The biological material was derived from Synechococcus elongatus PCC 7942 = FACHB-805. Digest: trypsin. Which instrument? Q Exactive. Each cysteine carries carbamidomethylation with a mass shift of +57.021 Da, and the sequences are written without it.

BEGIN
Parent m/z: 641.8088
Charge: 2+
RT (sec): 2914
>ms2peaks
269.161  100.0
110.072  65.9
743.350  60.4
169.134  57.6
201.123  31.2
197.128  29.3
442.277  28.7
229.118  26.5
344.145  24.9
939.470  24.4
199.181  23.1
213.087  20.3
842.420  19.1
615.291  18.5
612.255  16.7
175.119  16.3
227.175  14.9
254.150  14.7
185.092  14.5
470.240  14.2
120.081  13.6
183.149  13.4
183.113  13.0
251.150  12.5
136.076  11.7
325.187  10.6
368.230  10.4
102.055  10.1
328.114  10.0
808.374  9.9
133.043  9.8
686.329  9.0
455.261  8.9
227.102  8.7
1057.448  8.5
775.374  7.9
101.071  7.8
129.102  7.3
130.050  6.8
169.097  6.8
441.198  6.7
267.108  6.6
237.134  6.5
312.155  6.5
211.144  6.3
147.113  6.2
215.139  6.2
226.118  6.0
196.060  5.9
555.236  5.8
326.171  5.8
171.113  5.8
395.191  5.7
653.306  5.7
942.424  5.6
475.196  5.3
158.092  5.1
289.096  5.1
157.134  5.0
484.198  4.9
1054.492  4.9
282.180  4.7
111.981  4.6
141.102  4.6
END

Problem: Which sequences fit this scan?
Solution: IDDPVGACSVHL (almost certain, 99%)

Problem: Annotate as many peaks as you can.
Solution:
m/z 269.161: y(2)
m/z 368.230: y(3)
m/z 455.261: y(4)
m/z 615.291: y(5)
m/z 686.329: y(6)
m/z 743.350: y(7)
m/z 842.420: y(8)
m/z 939.470: y(9)
m/z 470.240: y(9)(2+)
m/z 1054.492: y(10)
m/z 229.118: b(2)
m/z 344.145: b(3)
m/z 441.198: b(4)
m/z 251.150: y(2)-18
m/z 201.123: a(2)
m/z 169.134: int PV-28
m/z 185.092: int DP-28
m/z 197.128: int PV
m/z 213.087: int DP
m/z 237.134: int VH
m/z 254.150: int PVG
m/z 289.096: int GAC
m/z 312.155: int DPV
m/z 325.187: int PVGA
m/z 328.114: int DDP
m/z 484.198: int CSVH
m/z 110.072: Imm-H
m/z 133.043: Imm-C(cam)

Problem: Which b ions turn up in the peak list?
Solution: b2, b3 and b4.

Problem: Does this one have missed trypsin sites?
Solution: No missed cleavages.

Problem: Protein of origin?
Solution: Ammonium transporter (Synpcc7942_0442, Q31R45), residues 390 to 401; number of other genes with the same peptide: 3.

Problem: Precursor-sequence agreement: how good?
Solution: Compared with the calculated m/z (641.8084), the error amounts to +0.6 ppm.